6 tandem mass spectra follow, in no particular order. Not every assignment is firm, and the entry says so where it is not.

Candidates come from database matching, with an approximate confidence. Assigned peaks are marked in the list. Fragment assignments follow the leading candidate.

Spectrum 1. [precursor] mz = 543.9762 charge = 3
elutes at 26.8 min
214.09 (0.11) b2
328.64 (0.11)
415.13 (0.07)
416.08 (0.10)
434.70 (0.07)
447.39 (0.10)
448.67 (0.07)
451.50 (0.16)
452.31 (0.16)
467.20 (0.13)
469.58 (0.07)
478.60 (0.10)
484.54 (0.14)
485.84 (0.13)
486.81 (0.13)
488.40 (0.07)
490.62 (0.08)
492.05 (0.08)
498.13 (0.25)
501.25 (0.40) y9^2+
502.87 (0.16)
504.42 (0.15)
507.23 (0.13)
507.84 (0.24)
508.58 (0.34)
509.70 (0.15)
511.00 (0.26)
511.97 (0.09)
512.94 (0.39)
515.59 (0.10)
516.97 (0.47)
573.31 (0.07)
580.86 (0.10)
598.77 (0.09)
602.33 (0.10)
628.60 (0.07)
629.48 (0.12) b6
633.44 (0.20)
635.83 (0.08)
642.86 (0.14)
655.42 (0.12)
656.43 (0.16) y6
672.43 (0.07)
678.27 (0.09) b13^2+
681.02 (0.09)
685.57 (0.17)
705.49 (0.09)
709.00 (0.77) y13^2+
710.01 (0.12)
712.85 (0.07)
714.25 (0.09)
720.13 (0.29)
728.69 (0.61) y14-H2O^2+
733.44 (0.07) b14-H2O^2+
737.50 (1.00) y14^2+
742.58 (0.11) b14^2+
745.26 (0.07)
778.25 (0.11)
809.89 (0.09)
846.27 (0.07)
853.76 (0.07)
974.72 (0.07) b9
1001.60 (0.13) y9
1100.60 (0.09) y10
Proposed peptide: [+57.0215]-VGSTKVPM[+15.9949]TPGVKQK (medium, 80%)

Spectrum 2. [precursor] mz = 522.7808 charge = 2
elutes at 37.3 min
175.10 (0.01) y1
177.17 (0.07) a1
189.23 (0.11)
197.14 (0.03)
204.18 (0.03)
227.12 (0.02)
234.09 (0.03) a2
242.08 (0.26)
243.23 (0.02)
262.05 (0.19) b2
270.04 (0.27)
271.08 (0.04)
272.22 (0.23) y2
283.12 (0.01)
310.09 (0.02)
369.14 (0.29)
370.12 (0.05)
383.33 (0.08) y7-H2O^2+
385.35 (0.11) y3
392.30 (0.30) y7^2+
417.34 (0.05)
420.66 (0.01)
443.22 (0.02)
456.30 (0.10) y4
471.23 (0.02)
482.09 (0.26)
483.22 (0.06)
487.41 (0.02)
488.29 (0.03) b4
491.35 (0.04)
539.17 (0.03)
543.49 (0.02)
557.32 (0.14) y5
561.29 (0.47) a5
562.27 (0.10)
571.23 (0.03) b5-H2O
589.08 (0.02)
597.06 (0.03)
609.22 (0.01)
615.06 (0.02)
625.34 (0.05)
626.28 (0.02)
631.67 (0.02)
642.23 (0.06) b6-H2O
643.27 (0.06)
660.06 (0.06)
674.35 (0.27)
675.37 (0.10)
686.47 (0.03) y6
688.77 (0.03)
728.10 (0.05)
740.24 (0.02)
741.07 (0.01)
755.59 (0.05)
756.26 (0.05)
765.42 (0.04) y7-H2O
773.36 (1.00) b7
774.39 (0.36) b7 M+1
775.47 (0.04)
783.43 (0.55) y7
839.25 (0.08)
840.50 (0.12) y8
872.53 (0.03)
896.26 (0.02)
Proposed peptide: [+57.0215]-FGPETAIPR (medium, 80%)

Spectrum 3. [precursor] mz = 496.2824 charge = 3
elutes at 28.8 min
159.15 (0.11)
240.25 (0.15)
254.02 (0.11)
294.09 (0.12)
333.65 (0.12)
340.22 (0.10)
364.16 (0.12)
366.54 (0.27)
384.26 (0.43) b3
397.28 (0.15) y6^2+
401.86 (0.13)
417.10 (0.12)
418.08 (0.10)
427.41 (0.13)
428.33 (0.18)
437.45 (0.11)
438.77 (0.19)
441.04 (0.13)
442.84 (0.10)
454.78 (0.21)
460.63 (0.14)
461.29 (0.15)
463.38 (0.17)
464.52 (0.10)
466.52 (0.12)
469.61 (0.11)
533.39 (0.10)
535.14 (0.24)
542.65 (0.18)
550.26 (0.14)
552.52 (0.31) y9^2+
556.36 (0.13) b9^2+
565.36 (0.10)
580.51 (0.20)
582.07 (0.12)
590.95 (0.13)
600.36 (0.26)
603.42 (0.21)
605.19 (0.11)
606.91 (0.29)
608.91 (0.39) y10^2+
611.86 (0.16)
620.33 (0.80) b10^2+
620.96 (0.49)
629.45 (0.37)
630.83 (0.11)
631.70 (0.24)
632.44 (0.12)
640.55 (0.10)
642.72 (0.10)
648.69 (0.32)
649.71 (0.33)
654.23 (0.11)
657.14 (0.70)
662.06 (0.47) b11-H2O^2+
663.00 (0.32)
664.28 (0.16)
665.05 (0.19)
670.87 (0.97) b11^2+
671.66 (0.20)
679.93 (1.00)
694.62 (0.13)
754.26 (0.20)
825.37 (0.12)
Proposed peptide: [+57.0215]-GRIPVNNRFQTK (medium, 70%)

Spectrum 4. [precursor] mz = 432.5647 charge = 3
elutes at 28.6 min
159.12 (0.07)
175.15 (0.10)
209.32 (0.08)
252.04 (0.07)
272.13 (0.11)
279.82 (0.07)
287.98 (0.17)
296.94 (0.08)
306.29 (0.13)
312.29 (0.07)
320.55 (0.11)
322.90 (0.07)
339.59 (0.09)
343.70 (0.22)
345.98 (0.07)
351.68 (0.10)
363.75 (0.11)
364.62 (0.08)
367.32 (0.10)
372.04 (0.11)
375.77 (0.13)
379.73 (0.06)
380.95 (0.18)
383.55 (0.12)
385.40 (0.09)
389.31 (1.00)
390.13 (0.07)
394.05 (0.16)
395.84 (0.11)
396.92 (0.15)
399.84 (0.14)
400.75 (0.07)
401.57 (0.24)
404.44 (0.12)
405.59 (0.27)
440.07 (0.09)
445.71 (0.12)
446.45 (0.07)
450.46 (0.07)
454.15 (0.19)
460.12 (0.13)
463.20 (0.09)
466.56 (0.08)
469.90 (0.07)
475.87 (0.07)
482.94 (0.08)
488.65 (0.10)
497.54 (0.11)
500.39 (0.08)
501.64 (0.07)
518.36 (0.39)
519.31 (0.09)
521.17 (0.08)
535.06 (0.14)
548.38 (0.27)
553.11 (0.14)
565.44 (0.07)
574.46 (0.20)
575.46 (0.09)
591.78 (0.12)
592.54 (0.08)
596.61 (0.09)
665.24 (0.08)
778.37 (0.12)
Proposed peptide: unidentified

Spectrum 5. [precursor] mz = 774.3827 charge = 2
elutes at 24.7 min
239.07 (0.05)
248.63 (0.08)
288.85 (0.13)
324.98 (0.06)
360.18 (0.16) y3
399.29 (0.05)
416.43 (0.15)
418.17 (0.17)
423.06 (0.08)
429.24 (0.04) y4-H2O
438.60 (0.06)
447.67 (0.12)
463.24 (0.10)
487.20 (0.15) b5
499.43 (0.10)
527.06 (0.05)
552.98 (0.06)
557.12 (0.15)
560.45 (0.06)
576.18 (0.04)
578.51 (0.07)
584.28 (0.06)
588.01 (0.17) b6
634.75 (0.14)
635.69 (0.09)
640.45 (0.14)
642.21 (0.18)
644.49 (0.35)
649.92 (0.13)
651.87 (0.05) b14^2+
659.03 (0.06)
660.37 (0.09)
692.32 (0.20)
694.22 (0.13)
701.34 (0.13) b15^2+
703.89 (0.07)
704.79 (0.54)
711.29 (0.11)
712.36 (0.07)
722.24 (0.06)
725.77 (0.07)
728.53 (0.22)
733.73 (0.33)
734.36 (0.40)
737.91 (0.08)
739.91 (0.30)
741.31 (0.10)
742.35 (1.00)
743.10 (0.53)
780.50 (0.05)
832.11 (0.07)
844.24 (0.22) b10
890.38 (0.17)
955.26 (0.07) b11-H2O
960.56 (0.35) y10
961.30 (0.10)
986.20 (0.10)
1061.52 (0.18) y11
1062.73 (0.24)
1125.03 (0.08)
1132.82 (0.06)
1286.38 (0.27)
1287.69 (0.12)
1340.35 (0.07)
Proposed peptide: [+57.0215]-M[+15.9949]GPGATAGGAEKSNVK (low, 45%); [+57.0215]-MGP[+15.9949]GATAGGAEKSNVK (very low, 25%)

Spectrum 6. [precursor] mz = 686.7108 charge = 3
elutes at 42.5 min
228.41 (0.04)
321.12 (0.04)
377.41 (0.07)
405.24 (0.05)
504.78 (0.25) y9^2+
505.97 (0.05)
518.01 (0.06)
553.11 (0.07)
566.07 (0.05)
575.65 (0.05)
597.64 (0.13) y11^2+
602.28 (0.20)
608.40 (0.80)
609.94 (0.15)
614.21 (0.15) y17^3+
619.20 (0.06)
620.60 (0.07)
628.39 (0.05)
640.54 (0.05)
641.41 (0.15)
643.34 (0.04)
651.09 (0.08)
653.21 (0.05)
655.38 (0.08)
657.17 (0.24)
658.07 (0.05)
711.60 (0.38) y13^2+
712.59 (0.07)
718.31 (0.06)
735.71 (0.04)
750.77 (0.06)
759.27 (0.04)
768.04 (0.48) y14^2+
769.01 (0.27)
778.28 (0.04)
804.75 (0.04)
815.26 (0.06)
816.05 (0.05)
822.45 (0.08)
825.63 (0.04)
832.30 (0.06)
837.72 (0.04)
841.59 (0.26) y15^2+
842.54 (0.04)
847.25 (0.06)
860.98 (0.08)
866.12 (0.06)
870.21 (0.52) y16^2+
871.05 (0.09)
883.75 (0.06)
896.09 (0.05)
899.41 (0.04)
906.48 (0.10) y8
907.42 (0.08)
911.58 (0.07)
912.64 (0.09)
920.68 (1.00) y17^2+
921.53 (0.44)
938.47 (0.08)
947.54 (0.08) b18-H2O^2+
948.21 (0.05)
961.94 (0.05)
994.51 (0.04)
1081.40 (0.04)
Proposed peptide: AFTGFIVEADTPGIH[+57.0215]IGKK (medium, 65%); AFTGFIVEADTPGIHIGK[+57.0215]K (very low, 5%)

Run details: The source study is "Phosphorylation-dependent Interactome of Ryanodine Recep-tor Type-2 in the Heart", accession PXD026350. The sample under study is from Mus musculus. The study maps proteins that bind the cardiac ryanodine receptor RyR2 in mouse ventricles and asks how phosphorylation at serine 2814 changes these interactions. Wild-type ventricular lysates were pulled down with anti-RyR2 antibody, IgG isotype control or beads only. Parallel anti-RyR2 pull-downs were done from wild-type, S2814A (non-phosphorylatable) and S2814D (phosphomimetic) knock-in mice. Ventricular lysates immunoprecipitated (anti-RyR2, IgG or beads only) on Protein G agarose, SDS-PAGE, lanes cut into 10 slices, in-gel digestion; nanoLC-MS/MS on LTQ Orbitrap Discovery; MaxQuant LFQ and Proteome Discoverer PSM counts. The enzyme used for digestion was trypsin. MS2 spectra: CID, acquired on LTQ Orbitrap Discovery. Fragments were measured at unit resolution, so match them within 0.5 m/z.